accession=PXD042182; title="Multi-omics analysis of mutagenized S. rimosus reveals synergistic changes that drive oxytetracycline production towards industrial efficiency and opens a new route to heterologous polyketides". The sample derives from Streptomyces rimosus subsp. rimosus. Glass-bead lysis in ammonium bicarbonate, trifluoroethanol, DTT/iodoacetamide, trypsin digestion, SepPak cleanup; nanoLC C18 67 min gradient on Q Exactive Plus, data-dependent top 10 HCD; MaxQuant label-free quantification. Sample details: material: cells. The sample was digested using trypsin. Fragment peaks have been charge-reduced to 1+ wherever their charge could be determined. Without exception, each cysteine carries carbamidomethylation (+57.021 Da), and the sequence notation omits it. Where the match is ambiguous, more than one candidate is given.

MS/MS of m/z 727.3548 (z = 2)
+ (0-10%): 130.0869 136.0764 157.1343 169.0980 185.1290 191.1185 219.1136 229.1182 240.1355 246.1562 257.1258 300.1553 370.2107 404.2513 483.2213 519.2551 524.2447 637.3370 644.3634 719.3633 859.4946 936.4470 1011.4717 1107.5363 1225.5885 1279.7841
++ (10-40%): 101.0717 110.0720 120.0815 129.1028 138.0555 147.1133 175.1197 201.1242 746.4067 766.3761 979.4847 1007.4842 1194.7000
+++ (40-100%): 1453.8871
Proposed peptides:
1) AFQQNVELEYGR [almost certain, 99%]
PTMs: none | Molecular formula: C64H96N18O21 | Monoisotopic mass: 1452.6997 Da | Backbone bonds with an ion: 7 of 11 | Source protein: Aconitate hydratase (acnA, A0ABY3YWV9) | Location: 136-147 | Peptide ends: one end was not made by the enzyme
What each peak is: 101.0717 is imm Q; 120.0815 is imm F; 136.0764 is imm Y; 175.1197 is y1+; 191.1185 is a2+; 219.1136 is b2+; 524.2447 is y4+; 637.3370 is y5+; 766.3761 is y6+; 979.4847 is y8+; 1107.5363 is y9+